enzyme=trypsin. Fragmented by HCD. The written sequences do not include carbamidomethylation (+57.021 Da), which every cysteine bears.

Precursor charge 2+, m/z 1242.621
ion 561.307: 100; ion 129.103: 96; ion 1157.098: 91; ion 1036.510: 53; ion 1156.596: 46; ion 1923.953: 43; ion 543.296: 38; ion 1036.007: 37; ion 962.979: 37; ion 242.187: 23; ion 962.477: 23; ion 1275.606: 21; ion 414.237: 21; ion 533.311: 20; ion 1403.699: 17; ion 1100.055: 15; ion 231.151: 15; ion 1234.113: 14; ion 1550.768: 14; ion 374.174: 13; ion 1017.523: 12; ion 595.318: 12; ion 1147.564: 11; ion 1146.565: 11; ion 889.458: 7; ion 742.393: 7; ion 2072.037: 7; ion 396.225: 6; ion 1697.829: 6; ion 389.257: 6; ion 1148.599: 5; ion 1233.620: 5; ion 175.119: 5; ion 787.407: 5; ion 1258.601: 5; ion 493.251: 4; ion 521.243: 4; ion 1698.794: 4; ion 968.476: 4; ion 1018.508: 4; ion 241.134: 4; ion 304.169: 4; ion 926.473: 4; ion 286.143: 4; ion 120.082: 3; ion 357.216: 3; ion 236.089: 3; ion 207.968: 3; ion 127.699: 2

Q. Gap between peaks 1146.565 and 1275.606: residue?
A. With a residue mass of 129.043, glutamate (E) matches the gap of 129.041.

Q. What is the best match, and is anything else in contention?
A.
* GDIKFPEFFKEEQFFSSVFR, probability 0.99

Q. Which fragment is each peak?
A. immonium F at 120.082, y1 at 175.119, internal IK at 242.187, b3 at 286.143, internal DIK at 357.216, internal FPE at 374.174, internal IKF at 389.257, b4-H2O at 396.225, b4 at 414.237, internal FPEF at 521.243, a5 at 533.311, b5-H2O at 543.296, b5 at 561.307, y5 at 595.318, y6 at 742.393, b7 at 787.407, y7 at 889.458, y15^2+ at 962.477, y15^2+ 13C at 962.979, y8 at 1017.523, y16^2+ at 1036.007, y16^2+ 13C at 1036.510, y17^2+ at 1100.055, y9 at 1146.565, y9 13C at 1147.564, y18^2+ at 1156.596, y18^2+ 13C at 1157.098, parent-H2O^2+ at 1233.620, parent-NH3^2+ at 1234.113, y10-NH3 at 1258.601, y10 at 1275.606, y11 at 1403.699, y12 at 1550.768, y13 at 1697.829, y15 at 1923.953